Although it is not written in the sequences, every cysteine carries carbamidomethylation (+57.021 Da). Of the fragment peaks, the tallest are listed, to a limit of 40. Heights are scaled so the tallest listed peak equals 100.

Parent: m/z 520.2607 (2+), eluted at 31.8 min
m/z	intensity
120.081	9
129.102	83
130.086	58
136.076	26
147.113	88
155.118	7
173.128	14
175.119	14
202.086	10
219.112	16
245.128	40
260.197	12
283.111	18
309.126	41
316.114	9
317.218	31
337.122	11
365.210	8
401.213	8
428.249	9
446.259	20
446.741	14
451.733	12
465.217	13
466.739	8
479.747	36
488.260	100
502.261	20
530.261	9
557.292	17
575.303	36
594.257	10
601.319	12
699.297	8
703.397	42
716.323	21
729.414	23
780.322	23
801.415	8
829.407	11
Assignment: (ac)-MYKEEGLK (prob. 0.99)
Formula: C46H74N10O15S | Protein match: Solute carrier family 25 member 3 (SLC25A3, Q00325) | Residues: 207-214 | Neutral mass: 1038.507 Da | Stretches of unproven order: M1-Y2
Peak identities: y1-18 129.102 | y1-17 130.086 | immonium Y 136.076 | y1 147.113 | y2 260.197 | a2 309.126 | int(EEG) 316.114 | y3 317.218 | b2 337.122 | y4-18 428.249 | y4 446.259 | b3 465.217 | y5-18 557.292 | y5 575.303 | b4 594.257 | y6 703.397 | b6 780.322

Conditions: Derived from Homo sapiens. The sample: clinical group: histologically normal; time: adult; material: kidney; extract: SDS-PAGE gel protein fractionation; method: gel fractionation, LTQ Orbitrap Elite; fraction: 26. The peptides result from digestion with trypsin. Fragmentation technique: HCD.